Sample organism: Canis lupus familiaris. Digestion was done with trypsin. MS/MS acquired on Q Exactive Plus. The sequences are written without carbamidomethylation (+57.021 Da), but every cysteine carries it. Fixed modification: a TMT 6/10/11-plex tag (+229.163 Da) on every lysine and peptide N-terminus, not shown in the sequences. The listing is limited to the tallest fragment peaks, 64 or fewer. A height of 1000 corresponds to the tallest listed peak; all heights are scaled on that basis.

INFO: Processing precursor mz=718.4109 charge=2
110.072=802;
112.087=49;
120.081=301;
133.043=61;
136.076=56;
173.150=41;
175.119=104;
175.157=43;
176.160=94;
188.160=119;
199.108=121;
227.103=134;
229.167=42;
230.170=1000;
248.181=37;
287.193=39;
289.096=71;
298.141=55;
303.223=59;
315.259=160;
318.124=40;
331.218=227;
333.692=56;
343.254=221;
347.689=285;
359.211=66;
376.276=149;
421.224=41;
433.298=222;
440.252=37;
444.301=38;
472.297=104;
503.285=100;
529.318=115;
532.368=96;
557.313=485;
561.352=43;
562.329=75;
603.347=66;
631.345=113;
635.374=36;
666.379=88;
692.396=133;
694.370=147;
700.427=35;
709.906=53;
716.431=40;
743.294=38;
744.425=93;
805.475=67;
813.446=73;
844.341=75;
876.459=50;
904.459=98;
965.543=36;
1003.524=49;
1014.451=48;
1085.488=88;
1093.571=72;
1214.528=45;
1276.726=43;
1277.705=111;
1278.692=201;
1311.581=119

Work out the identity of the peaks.
y1 +K: 376.276
y2 +G: 433.298
y3 +V: 532.368
y4 +C: 692.396
y5 +L: 805.475
y7 +CQ: 1093.571
b1 +L: 343.254
b2 +C: 503.285
b3 +Q: 631.345
b4 +L: 744.425
b5 +C: 904.459
b6 +V: 1003.524
a1: 315.259
a3: 603.347
a4: 716.431
a5: 876.459
precursor-NH3++: 709.906
immonium C(cam): 133.043
whole tag: 230.170

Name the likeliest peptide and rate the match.
LCQLCVGK, high

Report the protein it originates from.
Serotransferrin (INHCA, A0A8C0TKF4), residues 238 to 245; it is shared, with other genes numbering 1.

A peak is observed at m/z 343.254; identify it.
m/z 343.254 is identified as b1, representing the first residue (L), charge 1+.